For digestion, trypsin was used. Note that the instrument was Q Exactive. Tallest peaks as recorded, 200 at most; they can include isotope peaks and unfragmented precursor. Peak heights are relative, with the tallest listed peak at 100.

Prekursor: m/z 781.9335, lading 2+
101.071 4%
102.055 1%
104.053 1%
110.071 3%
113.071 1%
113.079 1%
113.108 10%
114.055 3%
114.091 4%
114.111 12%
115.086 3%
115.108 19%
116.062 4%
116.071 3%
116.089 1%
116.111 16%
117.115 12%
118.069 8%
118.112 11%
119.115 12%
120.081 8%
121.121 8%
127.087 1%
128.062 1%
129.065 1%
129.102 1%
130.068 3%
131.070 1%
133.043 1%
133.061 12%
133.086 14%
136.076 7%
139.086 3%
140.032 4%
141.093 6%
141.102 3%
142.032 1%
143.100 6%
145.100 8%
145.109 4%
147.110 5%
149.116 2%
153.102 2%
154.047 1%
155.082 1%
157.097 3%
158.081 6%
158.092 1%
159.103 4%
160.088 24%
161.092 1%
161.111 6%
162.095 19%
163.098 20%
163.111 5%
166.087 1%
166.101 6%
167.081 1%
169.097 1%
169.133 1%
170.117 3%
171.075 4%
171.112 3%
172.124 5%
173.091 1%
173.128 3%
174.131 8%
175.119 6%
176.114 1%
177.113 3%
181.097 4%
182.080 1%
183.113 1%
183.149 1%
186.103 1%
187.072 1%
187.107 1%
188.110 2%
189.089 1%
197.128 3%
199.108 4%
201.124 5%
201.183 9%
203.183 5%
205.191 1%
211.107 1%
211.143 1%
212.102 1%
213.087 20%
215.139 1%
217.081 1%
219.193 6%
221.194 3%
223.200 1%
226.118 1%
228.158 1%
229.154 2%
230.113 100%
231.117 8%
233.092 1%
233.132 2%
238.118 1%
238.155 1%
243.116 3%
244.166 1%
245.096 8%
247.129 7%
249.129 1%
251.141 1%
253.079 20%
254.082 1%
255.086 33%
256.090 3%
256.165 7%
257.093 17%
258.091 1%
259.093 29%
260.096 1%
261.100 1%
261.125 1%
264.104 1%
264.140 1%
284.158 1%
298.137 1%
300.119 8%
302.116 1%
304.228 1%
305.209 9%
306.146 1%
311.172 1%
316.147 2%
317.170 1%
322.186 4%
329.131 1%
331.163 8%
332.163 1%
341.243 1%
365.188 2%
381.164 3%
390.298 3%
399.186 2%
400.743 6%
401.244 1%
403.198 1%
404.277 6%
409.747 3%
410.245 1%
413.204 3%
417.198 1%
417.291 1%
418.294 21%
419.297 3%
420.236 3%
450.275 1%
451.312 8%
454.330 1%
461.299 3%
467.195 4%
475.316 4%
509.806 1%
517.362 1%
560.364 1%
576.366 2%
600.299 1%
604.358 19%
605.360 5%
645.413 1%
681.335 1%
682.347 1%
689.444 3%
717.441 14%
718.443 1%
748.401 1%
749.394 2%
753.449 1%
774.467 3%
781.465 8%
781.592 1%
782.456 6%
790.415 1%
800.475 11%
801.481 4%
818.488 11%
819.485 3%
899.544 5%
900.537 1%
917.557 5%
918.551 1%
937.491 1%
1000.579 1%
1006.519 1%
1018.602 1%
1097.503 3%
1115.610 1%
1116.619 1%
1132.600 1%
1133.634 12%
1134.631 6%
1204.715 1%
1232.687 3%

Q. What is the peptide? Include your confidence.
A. [iTRAQ8plex]-LGELTVTDVTPN
Confidence in the match: 99%

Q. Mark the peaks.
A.
| m/z | ion |
|---|---|
| 133.06 | y1 |
| 230.11 | y2 |
| 331.16 | y3 |
| 418.29 | b1 |
| 475.32 | b2 |
| 604.36 | b3 |
| 717.44 | b4 |
| 818.49 | b5 |
| 917.56 | b6 |
| 1018.60 | b7 |
| 1133.63 | b8 |
| 1232.69 | b9 |
| 212.10 | y2-H2O |
| 213.09 | y2-NH3 |
| 413.20 | y4-NH3 |
| 800.48 | b5-H2O |
| 899.54 | b6-H2O |
| 1115.61 | b8-H2O |
| 390.30 | a1 |
| 576.37 | a3 |
| 689.44 | a4 |
| 298.14 | int. VTD-H2O |
| 316.15 | int. VTD |
| 417.20 | int. TVTD |
| 102.06 | Imm-E |
| 305.21 | intact tag |
| 113.11 | reporter |
| 114.11 | reporter |
| 115.11 | reporter |
| 116.11 | reporter |
| 117.12 | reporter |
| 118.11 | reporter |
| 119.12 | reporter |
| 121.12 | reporter |
| 231.12 | y2+i |
| 332.16 | y3+i |
| 419.30 | b1+i |
| 605.36 | b3+i |
| 718.44 | b4+i |
| 801.48 | b5-H2O+i |
| 819.49 | b5+i |
| 1134.63 | b8+i |